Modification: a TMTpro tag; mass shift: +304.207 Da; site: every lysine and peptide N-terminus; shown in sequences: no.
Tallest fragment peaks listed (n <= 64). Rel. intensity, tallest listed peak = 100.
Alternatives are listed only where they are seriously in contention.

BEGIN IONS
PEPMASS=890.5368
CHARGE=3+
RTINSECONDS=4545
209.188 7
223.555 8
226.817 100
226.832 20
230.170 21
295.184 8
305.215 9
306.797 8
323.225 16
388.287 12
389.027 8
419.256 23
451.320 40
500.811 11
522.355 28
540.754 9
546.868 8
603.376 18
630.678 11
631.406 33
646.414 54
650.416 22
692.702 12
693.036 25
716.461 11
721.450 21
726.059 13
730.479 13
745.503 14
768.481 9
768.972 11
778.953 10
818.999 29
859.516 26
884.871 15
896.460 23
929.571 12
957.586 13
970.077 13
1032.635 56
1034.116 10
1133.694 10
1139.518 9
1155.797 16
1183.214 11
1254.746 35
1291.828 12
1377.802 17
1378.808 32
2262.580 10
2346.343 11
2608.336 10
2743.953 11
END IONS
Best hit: NVLVEKPFTPTLAEAK 0.99
Backbone bonds with an ion: 9 of 15 | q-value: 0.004
Ion assignments:
y1	451.320
y2	522.355
y10	1378.808
b1	419.256
b3	631.406
b4	730.479
b5	859.516
b6	1291.828
b6++	646.414
b8++	768.481
b9++	818.999
prec-NH3+++	884.871
tag ion	305.215

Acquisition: The proteins had been digested by trypsin. Source instrument: Orbitrap Fusion Lumos.